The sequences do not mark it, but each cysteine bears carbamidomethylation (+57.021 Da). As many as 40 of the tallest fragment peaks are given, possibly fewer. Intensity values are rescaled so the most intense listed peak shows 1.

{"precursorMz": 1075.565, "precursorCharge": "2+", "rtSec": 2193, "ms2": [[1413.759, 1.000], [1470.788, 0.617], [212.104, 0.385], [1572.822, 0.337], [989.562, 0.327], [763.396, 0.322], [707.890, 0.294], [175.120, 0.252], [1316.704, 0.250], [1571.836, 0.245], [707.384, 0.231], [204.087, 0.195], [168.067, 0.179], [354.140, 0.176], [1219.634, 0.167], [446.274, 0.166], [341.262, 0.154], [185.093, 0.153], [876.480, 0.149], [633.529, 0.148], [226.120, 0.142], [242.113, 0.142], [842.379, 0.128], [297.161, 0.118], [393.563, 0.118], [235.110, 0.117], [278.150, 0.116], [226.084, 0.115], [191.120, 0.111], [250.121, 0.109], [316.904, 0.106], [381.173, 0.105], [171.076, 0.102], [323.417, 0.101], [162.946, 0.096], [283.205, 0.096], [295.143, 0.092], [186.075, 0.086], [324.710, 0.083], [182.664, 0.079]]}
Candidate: ASAFTTTGPPTELITSEVTAR - 0.99
Modifications: none
Formula: C93H152N24O34
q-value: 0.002
Source protein: Collagen alpha-1(XIV) chain (COL14A1, A0A286XTG1)
Residues: 348-368
Observed mass: 2149.115 Da
Order not shown by the fragments: A1-T6, T11-E12, T15-E17, V18-A20
Ions assigned: 175.120 y1; 212.104 b3-H2O; 446.274 y4; 707.384 y13(2+); 707.890 y13(2+)+i; 763.396 y7; 876.480 y8; 989.562 y9; 1219.634 y11; 1316.704 y12; 1413.759 y13; 1470.788 y14; 1571.836 y15

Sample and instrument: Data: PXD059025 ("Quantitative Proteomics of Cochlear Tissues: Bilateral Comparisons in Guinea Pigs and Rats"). Organisms in this study: Rattus norvegicus and Cavia porcellus. Conditions of this sample: run type: fraction series; material: cochlea (whole tissue); health: healthy; extract: SDS-PAGE in-gel trypsin digest; fraction: gel slice 2. Proteolytic enzyme: trypsin. Fragmentation by HCD; spectra measured on Q Exactive.